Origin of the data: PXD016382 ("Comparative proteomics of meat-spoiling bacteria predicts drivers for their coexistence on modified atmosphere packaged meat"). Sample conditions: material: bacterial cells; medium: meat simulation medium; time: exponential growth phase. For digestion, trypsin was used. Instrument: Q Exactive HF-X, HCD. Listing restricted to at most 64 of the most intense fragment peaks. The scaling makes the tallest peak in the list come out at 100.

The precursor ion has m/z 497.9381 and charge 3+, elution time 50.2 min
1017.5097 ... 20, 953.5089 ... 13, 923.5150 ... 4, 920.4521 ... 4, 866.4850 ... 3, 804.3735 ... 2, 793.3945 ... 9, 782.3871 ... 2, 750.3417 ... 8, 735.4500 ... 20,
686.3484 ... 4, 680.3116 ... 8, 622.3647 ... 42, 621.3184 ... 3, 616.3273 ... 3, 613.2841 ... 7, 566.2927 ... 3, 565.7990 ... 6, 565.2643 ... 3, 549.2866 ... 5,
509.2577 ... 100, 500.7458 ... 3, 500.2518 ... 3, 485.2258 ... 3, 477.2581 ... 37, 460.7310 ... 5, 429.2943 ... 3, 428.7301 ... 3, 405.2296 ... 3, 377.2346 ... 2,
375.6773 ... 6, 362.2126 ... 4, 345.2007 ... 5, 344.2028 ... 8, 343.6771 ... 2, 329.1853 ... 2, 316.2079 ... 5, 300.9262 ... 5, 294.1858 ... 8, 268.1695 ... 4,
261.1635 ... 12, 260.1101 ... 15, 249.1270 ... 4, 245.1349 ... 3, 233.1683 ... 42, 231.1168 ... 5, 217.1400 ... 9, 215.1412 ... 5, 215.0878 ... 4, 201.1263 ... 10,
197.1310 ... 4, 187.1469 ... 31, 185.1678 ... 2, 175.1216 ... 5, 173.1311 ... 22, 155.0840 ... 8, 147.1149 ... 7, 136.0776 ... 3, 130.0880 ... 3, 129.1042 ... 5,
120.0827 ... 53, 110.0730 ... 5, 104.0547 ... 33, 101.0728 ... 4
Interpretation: LFTIPGLHQM[+15.9949]YR
Estimated confidence: 99%
Mass error: +14.8 ppm; Intensity explained: 68%; Protein match: Putative N-terminal domain scaffold protein Nfu/NifU (BTBSAS_140016, A0A1D2LA25); Organism: Brochothrix thermosphacta; Measured neutral mass: 1490.792 Da
Matched peaks: 101.0728: immonium Q | 104.0547: immonium M | 110.0730: immonium H | 120.0827: immonium F | 136.0776: immonium Y | 155.0840: int PG | 175.1216: y1+ | 187.1469: int TI-CO | 197.1310: int TI-H2O | 215.1412: int TI | 231.1168: int FT-H2O | 233.1683: a2+ | 249.1270: int FT | 261.1635: b2+ | 268.1695: int IPG | 343.6771: y5-CH4SO++ | 344.2028: b3-H2O+ | 362.2126: b3+ | 375.6773: y5++ | 405.2296: int PGLH | 428.7301: y7-CH4SO++ | 460.7310: y7++ | 477.2581: y8-CH4SO++ | 485.2258: y3+ | 500.7458: y8-NH3++ | 509.2577: y8++ | 549.2866: y4-CH4SO+ | 565.7990: y9++ | 613.2841: y4+ | 616.3273: y10++ | 686.3484: y5-CH4SO+ | 750.3417: y5+ | 920.4521: y7+ | 953.5089: y8-CH4SO+ | 1017.5097: y8+